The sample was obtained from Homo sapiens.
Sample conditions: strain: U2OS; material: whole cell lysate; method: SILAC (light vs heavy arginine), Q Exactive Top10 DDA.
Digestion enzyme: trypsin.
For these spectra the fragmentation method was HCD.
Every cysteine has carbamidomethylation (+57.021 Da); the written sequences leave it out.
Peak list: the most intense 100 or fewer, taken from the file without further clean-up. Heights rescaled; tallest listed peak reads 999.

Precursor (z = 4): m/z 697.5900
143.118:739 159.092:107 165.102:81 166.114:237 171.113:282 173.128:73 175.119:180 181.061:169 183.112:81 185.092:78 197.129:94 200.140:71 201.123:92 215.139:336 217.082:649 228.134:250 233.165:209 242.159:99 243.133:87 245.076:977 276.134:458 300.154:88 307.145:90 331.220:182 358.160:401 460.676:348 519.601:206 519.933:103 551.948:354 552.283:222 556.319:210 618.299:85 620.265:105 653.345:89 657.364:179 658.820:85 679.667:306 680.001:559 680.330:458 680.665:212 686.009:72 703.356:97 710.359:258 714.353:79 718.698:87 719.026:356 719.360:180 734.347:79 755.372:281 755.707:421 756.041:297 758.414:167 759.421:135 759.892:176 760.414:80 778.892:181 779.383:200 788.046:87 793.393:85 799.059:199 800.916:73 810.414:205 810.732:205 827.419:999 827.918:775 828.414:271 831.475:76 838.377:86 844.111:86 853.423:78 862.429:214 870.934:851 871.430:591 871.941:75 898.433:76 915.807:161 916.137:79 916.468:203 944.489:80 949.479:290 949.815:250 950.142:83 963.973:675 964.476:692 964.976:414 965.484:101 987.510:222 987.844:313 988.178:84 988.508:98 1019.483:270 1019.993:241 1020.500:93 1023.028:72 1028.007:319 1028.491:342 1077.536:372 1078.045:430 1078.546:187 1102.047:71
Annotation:
- imm(W), 159.092
- y2^2, 166.114
- y1, 175.119
- SP internal, 185.092
- TI-H2O internal, 197.129
- QV-CO internal, 200.140
- TI internal, 215.139
- a2, 217.082
- QV internal, 228.134
- EI internal, 243.133
- b2, 245.076
- FQ internal, 276.134
- y2, 331.220
- b3, 358.160
- y14^3, 519.601
- y14^3+i, 519.933
- y15^3, 551.948
- y15^3+i, 552.283
- y12^2, 653.345
- y13^2, 710.359
- y14^2, 778.892
- y15^2, 827.419
- y15^2+i, 827.918
- y15^2+2i, 828.414
- y16^2, 870.934
- y16^2+i, 871.430
- y9-H2O, 944.489
- y17^2, 963.973
- y17^2+i, 964.476
- y17^2+2i, 964.976
- y17^2+3i, 965.484
- y18-NH3^2, 1019.483
- y18-NH3^2+i, 1019.993
- y18-NH3^2+2i, 1020.500
- y18^2, 1028.007
- b8-H2O, 1028.491
- y19^2, 1077.536
- y19^2+i, 1078.045
- y19^2+2i, 1078.546
Sequences that fit:
1. DEIFQVQWSPHNETILASSGTDRR via the M+1 peak - likely
2. DEIFQ[+0.9840]VQWSPHNETILASSGTDRR - long shot
The extra dalton could be deamidation or an isotope peak.
Precursor neutral mass: 2786.331 Da (M+1 peak)